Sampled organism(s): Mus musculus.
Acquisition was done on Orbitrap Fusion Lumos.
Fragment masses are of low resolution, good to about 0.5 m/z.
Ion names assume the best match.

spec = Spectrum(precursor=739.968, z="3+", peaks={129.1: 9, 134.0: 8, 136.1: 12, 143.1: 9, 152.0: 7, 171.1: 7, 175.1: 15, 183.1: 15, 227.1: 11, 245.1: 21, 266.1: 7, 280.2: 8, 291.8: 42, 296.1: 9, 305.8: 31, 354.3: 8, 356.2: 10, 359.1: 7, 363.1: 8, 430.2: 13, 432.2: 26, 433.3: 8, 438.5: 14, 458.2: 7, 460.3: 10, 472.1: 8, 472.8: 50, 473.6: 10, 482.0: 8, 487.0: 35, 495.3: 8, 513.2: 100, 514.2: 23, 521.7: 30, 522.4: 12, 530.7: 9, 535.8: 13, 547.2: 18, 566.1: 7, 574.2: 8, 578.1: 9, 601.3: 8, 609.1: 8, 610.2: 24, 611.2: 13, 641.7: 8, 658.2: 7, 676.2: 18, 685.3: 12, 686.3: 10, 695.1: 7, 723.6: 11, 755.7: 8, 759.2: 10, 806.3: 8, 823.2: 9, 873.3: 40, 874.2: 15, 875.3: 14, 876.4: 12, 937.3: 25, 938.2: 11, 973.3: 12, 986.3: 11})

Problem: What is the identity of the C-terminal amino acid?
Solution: Arginine, R.

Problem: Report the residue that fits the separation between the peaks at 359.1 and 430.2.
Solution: Peak-to-peak difference 71.1; matches alanine (A), residue mass 71.0.

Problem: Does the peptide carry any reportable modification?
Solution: Yes. To be listed: phosphorylation on T5, phosphorylation on S9 and oxidation on M13.

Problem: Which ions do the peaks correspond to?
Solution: 175.1 y1 +R, 432.2 y3 +QE, 547.2 y4 +D, 676.2 y5 +E, 823.2 y6 +M(ox), 937.3 y7 +N, 574.2 y9(2+) +PI, 359.1 b3 +SRD, 430.2 b4 +A, 641.7 b11(2+), 227.1 b2-NH3, 513.2 b5-H3PO4, 610.2 b6-H3PO4, 305.8 b6-H3PO4(2+), 354.3 b7-H3PO4(2+), 487.0 b9-H3PO4(2+), 535.8 b10-H3PO4(2+), 973.3 b17-H3PO4(2+) or b9-H3PO4, 433.3 y3 13C, 514.2 b5-H3PO4 13C, 938.2 y7 13C

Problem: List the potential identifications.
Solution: SRDAT(ph)PPVS(ph)PINM(ox)EDQER (firm, 98%)

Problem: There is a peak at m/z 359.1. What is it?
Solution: That peak, m/z 359.1, is b3: the first 3 residues (SRD), charge 1+.